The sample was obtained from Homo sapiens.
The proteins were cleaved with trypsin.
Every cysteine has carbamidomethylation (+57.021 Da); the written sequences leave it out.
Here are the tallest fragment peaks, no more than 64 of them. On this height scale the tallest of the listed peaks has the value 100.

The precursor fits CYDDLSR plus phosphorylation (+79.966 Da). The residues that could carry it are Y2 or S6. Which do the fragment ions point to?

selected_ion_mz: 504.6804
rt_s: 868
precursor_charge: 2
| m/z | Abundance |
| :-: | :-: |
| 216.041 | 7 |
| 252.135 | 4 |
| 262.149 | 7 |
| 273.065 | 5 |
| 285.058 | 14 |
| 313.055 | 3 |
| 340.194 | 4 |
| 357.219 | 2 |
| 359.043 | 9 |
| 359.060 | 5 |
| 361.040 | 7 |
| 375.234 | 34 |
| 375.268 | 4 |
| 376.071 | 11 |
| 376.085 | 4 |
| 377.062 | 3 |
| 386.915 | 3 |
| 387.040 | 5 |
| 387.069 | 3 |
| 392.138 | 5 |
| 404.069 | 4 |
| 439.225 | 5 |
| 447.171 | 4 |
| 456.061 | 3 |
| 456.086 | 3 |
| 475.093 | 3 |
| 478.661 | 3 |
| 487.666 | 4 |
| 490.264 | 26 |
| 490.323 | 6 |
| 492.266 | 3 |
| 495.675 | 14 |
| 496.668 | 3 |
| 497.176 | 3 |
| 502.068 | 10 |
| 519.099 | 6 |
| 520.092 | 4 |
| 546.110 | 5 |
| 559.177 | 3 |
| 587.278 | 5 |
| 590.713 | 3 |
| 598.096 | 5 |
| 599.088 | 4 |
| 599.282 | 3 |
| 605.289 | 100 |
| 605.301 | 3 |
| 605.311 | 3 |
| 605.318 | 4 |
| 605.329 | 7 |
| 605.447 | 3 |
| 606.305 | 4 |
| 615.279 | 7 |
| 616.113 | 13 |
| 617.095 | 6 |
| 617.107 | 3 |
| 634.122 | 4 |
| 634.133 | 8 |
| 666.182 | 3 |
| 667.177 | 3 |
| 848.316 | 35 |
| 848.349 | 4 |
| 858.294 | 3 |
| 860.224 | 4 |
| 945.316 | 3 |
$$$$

The peptide is CY(+79.97)DDLSR, with the modification on Y2. Agreement with y3 at 375.234, y4 at 490.264 and y5 at 605.289 is found for Y2 but not for S6.

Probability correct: 0.99
Identified fragments: 216.041 -> immonium Y(ph) | 262.149 -> y2 | 357.219 -> y3-H2O | 375.234 -> y3 | 376.071 -> a2 | 404.069 -> b2 | 490.264 -> y4 | 495.675 -> precursor-H2O 2+ | 519.099 -> b3 | 587.278 -> y5-H2O | 605.289 -> y5 | 616.113 -> b4-H2O | 634.122 -> b4 | 848.316 -> y6